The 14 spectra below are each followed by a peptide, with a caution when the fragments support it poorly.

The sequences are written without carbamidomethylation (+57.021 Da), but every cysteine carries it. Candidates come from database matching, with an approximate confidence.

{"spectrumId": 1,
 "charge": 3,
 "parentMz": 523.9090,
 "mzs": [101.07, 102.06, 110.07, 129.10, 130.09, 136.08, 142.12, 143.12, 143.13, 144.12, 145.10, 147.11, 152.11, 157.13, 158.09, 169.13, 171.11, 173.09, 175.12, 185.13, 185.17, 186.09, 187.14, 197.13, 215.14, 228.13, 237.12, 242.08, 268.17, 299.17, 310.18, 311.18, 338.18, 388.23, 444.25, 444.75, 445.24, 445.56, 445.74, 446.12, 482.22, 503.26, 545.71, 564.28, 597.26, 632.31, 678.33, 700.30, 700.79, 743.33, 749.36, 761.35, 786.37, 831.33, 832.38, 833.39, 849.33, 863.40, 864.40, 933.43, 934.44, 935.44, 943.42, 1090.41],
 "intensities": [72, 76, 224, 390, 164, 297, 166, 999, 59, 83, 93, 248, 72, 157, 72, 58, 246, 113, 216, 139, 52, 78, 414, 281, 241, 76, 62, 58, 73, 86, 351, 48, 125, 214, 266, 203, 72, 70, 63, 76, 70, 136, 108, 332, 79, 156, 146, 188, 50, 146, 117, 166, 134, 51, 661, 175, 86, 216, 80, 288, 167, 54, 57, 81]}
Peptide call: (+42.01)-KISET(+79.97)QEEIENK 0.65 / (+42.01)-KIS(+79.97)ETQEEIENK 0.30
Same sequence; the site is what is uncertain.
Peak annotations, assuming the first:
| m/z | ion |
|---|---|
| 147.11 | y1 |
| 503.26 | y4 |
| 632.31 | y5 |
| 761.35 | y6 |
| 700.30 | y11^2+ |
| 171.11 | b1 |
| 129.10 | y1-H2O |
| 482.22 | b4-H2O |
| 143.12 | a1 |

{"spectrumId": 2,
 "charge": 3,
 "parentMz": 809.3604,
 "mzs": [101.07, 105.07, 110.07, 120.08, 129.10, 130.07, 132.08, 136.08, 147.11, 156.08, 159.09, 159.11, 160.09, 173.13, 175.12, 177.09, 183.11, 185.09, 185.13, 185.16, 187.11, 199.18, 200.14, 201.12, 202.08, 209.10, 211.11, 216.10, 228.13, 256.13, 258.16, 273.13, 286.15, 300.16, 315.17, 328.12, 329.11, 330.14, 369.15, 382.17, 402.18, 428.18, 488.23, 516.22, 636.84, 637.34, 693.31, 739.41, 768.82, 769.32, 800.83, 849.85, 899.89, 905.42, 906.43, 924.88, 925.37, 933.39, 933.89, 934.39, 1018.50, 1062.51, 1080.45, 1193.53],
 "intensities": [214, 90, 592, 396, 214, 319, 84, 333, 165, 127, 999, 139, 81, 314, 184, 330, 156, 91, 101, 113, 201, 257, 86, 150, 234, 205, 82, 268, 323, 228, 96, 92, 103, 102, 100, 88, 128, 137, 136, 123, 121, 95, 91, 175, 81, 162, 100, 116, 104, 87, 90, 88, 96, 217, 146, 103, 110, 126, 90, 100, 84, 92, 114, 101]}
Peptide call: unknown

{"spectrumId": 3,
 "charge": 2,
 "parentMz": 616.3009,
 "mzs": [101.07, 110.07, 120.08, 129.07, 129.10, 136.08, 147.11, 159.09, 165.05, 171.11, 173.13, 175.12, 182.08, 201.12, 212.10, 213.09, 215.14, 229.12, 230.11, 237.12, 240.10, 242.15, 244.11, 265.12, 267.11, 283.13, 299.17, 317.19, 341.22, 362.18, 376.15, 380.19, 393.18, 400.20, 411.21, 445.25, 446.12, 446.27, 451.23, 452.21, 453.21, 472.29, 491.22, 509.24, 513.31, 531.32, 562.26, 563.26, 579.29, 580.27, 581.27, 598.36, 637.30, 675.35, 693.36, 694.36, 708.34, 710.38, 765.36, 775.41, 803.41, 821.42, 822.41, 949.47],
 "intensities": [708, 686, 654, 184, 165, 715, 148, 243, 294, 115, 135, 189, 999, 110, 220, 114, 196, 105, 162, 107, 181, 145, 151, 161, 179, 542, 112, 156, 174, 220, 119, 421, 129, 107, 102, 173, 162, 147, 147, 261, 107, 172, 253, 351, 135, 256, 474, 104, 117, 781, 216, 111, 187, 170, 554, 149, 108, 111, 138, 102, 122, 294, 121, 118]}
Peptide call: S(+79.97)LKQLAFVED via the M+2 peak 0.98
Modifications: phosphorylation on S1
Order not fixed by the main ion series: S1-L2, V8-D10
Peak annotations:
| m/z | ion |
|---|---|
| 362.18 | y3 |
| 509.24 | y4 |
| 580.27 | y5 |
| 693.36 | y6 |
| 821.42 | y7 |
| 949.47 | y8 |
| 491.22 | y4-H2O |
| 675.35 | y6-H2O |
| 803.41 | y7-H2O |
| 120.08 | immonium F |
| 581.27 | y5 isotope |
| 694.36 | y6 isotope |
| 822.41 | y7 isotope |

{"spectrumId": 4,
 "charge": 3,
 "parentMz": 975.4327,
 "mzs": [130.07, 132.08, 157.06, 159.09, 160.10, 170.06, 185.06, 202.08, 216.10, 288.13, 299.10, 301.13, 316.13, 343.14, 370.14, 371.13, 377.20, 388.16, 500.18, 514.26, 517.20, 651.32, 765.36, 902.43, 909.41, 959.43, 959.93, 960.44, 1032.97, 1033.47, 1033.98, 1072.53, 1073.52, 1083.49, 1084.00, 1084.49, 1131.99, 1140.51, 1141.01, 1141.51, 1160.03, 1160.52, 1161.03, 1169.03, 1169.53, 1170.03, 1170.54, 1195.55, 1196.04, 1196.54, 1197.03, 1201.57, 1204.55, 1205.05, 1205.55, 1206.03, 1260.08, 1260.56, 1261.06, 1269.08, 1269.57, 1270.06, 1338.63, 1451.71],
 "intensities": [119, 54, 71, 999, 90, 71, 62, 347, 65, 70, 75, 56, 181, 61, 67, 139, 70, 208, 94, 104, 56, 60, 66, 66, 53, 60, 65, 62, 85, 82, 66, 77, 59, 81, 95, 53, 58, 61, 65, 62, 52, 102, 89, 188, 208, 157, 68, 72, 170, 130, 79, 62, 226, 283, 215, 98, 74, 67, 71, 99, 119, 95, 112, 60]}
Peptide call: unidentified

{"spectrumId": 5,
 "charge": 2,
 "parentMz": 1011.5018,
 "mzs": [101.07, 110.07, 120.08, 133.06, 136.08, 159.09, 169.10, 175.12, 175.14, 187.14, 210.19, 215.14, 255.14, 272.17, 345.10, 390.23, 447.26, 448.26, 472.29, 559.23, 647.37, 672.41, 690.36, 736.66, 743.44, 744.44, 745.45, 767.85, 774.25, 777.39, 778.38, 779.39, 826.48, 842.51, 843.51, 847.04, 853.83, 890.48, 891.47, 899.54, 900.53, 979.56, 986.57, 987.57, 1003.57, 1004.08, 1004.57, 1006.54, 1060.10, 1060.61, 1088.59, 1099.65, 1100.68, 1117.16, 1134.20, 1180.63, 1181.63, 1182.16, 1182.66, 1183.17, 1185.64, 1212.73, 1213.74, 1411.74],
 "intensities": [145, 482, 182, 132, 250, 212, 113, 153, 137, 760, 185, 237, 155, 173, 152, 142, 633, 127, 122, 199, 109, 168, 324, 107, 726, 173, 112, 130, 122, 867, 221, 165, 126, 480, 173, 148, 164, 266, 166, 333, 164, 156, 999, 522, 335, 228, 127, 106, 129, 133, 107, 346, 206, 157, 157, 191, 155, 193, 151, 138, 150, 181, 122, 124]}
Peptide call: no confident match

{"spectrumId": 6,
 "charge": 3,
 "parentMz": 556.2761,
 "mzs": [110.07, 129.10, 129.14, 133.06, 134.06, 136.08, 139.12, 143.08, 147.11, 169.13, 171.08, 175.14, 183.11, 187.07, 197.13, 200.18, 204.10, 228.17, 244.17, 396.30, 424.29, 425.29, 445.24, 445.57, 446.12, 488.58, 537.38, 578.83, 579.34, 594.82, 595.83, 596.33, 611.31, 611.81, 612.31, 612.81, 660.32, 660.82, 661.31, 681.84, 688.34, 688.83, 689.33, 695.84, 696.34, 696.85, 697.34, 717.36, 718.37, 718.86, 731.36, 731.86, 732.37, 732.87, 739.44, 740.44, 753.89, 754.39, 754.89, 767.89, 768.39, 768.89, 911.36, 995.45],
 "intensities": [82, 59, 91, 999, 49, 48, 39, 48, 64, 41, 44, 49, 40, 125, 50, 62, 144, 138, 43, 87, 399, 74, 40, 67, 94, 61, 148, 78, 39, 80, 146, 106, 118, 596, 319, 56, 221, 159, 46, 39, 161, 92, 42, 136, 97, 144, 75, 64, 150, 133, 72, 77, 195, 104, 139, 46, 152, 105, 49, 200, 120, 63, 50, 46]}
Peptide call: MAAAKALLVT(+79.97)MT(+79.97)VGK via the M+2 peak 0.99
Modifications: phosphorylation on T10 and phosphorylation on T12
Order not fixed by the main ion series: M1-A3, K5-T12
Peak annotations:
| m/z | ion |
|---|---|
| 147.11 | y1 |
| 204.10 | y2 |
| 660.82 | y11^2+ |
| 696.34 | y12^2+ |
| 681.84 | b12^2+ |
| 731.36 | b13^2+ |
| 129.14 | y1-H2O |
| 187.07 | y2-NH3 |
| 611.81 | y11-H3PO4^2+ |
| 718.37 | y14-H3PO4^2+ |
| 175.14 | a2 |

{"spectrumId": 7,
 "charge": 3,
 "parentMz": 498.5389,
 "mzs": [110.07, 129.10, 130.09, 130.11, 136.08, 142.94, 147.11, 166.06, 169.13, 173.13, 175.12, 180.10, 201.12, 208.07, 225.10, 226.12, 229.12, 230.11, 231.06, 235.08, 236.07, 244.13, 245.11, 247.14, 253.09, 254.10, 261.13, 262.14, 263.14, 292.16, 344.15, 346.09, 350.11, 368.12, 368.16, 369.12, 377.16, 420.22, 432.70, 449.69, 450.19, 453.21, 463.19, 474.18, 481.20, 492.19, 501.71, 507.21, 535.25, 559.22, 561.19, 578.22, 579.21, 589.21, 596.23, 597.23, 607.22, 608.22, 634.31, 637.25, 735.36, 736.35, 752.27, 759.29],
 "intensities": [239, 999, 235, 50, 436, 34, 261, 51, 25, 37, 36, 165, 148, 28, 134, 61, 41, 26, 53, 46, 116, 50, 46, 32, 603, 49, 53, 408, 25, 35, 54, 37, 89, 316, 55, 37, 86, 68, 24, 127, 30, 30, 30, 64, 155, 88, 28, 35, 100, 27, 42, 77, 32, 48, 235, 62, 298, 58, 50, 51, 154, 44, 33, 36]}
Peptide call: PS(+79.97)SEDYTCVISR 0.85 / PSS(+79.97)EDYTCVISR 0.15
Same sequence; the site is what is uncertain.
Modifications: phosphorylation on S2
Order not fixed by the main ion series: P1-E4, V9-I10
Peak annotations, assuming the first:
| m/z | ion |
|---|---|
| 175.12 | y1 |
| 262.14 | y2 |
| 474.18 | y4 |
| 634.31 | y5 |
| 735.36 | y6 |
| 368.12 | y6^2+ |
| 449.69 | y7^2+ |
| 507.21 | y8^2+ |
| 481.20 | b4 |
| 596.23 | b5 |
| 759.29 | b6 |
| 244.13 | y2-H2O |
| 136.08 | immonium Y |
| 597.23 | b5 isotope |
| 736.35 | y6 isotope |

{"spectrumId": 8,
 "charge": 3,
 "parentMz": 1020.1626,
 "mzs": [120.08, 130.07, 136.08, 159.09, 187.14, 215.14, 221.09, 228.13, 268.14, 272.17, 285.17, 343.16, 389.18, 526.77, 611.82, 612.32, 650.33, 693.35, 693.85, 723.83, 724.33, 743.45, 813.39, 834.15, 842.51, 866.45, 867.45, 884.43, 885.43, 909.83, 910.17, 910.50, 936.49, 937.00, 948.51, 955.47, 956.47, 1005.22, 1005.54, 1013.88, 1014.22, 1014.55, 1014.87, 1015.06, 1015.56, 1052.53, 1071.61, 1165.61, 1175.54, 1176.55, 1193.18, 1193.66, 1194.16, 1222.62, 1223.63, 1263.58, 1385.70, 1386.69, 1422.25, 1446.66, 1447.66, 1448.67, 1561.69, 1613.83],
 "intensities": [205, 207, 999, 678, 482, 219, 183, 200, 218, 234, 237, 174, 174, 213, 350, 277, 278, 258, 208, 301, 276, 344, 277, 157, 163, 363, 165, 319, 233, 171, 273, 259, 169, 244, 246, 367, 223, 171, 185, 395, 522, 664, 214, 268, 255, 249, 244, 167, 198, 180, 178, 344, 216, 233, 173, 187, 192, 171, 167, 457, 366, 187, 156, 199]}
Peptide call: no confident match

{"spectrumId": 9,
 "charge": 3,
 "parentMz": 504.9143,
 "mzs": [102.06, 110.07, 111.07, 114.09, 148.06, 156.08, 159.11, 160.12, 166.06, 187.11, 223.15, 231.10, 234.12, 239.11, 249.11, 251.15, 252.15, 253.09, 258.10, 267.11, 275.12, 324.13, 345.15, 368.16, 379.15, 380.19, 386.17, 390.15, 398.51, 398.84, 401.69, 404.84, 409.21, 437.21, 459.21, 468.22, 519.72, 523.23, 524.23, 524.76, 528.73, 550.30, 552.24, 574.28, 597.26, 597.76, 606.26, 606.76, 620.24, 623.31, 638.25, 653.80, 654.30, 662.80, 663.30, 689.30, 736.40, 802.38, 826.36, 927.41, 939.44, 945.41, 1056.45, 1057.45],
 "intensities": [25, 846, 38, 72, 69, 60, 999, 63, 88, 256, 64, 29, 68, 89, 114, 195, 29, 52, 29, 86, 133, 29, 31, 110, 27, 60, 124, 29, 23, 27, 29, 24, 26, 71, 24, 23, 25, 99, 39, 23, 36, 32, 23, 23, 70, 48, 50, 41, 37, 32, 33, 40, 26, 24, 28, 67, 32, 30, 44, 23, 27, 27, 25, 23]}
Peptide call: VS(+79.97)ALREGVDDDKK via the M+1 peak 0.98
Modifications: phosphorylation on S2
Order not fixed by the main ion series: V1-S2, A3-E6, G7-V8
Peak annotations:
| m/z | ion |
|---|---|
| 275.12 | y2 |
| 390.15 | y3 |
| 620.24 | y5 |
| 623.31 | y11^2+ |
| 267.11 | b2 |
| 736.40 | b6 |
| 249.11 | b2-H2O |
| 239.11 | a2 |

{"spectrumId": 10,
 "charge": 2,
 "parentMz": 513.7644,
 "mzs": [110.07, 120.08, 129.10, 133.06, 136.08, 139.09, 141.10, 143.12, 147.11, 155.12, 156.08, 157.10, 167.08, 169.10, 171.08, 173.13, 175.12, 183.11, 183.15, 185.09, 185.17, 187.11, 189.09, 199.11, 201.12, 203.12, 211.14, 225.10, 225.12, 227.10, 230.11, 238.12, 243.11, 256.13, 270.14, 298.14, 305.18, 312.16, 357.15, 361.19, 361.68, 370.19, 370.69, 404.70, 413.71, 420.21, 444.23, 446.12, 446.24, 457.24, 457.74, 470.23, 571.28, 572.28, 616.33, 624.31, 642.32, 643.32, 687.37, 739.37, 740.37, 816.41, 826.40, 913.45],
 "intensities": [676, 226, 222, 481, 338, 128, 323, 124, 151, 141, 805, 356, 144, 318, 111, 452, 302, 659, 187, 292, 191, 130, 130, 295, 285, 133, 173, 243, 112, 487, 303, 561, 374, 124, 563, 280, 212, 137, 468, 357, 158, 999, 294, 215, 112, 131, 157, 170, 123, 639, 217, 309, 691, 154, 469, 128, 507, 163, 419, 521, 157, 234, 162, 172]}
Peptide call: no peptide assigned

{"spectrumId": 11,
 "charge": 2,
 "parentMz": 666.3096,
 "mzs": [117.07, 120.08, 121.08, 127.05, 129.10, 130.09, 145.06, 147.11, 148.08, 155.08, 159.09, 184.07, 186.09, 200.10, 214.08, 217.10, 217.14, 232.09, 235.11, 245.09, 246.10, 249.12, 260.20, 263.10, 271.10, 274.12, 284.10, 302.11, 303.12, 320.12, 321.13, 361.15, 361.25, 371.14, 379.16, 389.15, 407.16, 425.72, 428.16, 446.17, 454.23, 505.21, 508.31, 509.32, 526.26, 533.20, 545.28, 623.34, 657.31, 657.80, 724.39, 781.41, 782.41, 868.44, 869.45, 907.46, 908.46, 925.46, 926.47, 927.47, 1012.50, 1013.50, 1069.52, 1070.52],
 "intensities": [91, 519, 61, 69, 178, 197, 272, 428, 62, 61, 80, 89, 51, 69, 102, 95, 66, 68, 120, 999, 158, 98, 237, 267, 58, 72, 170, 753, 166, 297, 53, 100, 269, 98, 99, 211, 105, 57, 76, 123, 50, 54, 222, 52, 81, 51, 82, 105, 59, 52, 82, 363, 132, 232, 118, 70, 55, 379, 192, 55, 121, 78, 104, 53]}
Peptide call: no confident match

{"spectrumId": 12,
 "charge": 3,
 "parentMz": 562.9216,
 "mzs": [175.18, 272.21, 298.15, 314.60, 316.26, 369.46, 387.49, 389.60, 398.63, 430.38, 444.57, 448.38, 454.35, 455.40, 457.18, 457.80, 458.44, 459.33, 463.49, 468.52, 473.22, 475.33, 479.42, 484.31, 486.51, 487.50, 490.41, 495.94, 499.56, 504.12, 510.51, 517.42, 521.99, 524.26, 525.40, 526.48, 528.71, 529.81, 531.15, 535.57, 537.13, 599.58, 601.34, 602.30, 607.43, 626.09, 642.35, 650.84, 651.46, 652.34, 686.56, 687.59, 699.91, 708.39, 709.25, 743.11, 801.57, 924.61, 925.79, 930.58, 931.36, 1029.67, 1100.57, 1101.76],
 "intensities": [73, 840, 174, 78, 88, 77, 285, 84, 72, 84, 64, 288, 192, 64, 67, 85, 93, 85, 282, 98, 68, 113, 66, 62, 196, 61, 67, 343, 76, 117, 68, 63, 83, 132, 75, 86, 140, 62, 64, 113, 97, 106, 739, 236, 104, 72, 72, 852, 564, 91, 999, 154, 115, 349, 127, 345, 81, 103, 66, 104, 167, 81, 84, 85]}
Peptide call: no reliable match

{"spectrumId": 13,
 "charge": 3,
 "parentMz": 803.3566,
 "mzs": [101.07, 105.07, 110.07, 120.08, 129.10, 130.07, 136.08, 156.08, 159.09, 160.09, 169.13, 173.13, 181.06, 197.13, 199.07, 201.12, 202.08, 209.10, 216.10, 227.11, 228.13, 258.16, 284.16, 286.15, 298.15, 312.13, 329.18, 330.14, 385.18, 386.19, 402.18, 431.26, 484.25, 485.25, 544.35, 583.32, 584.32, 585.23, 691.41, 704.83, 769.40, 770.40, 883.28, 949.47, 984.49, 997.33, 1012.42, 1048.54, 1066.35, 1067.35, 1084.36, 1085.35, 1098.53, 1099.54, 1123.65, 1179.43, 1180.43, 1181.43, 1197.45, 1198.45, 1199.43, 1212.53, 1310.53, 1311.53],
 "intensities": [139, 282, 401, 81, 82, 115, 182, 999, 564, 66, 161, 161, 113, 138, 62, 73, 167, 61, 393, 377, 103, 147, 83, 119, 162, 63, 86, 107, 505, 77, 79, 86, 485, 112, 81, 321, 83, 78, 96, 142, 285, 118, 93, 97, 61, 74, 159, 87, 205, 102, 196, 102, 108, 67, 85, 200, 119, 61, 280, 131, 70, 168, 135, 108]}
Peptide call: unassigned

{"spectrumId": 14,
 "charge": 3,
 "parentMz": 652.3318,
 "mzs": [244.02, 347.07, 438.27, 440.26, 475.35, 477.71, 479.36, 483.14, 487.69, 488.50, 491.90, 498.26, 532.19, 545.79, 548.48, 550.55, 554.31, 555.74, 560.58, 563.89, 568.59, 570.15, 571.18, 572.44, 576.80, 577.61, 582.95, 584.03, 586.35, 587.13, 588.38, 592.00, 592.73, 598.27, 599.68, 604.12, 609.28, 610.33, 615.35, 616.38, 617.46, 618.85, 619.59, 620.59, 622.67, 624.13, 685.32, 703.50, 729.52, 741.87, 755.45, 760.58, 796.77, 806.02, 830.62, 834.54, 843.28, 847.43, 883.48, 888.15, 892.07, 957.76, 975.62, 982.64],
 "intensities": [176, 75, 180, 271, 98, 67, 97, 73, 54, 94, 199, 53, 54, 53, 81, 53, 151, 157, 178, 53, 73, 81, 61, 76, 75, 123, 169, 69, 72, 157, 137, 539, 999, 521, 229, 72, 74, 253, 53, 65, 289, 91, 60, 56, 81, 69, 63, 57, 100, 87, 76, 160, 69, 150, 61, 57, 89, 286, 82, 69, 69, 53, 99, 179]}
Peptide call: unidentified

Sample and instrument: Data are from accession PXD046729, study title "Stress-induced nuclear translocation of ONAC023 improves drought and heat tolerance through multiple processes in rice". Origin (species): Oryza sativa. Analysis was carried out on LTQ Orbitrap Velos. Fragment masses are of low resolution, good to about 0.5 m/z.